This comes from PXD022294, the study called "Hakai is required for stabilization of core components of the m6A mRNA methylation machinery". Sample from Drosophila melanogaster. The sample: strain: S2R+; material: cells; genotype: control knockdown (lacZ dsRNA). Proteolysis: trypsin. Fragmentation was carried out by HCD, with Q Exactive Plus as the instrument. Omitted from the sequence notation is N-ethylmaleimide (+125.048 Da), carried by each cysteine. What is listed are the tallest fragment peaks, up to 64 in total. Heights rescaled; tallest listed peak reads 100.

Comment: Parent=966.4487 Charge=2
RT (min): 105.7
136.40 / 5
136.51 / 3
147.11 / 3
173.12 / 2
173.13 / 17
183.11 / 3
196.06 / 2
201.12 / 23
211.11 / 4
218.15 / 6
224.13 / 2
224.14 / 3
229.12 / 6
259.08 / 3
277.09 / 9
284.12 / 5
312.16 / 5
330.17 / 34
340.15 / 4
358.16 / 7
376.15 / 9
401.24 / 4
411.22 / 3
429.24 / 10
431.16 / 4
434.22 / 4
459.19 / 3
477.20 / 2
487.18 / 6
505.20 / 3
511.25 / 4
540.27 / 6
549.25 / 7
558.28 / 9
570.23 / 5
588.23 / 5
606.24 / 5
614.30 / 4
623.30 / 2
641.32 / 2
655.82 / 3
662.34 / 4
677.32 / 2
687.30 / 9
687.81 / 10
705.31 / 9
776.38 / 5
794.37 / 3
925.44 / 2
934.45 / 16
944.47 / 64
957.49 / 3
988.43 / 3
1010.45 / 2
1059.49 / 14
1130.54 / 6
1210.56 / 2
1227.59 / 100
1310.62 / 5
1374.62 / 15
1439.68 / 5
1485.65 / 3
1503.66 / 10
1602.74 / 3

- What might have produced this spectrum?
  TVEVEM[Oxidation]PADPANLDSEAK (secure, 99%)

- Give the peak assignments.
  y1 = 147.11, a2 = 173.13, b2-H2O = 183.11, b2 = 201.12, int(VE-H2O) = 211.11, y2 = 218.15, int(VE) = 229.12, int(EM[Oxidation]-H2O) = 259.08, int(EM[Oxidation]) = 277.09, int(PAD) = 284.12, b3-H2O = 312.16, b3 = 330.17, int(EVE-H2O) = 340.15, int(EVE) = 358.16, int(VEM[Oxidation]) = 376.15, a4 = 401.24, b4-H2O = 411.22, b4 = 429.24, int(M[Oxidation]PAD) = 431.16, y4 = 434.22, int(EVEM[Oxidation]) = 505.20, int(PANLD) = 511.25, b5-H2O = 540.27, y5 = 549.25, b5 = 558.28, y12++ = 614.30, b6-CH4SO = 641.32, y13-CH4SO++ = 655.82, y6 = 662.34, a6 = 677.32, b6-H2O = 687.30, y13++ = 687.81, b6 = 705.31, y7 = 776.38, prec-CH4SO++ = 934.45, y9 = 944.47, b9 = 988.43, y10 = 1059.49, y11 = 1130.54, y12-NH3 = 1210.56, y12 = 1227.59, y13-CH4SO = 1310.62, y13 = 1374.62, y14-H2O = 1485.65, y14 = 1503.66, y15 = 1602.74

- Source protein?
  Acetyl-CoA carboxylase, isoform A (Acc, A1Z784), residues 2123 to 2140.

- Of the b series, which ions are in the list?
  b2, b3, b4, b5, b6 and b9.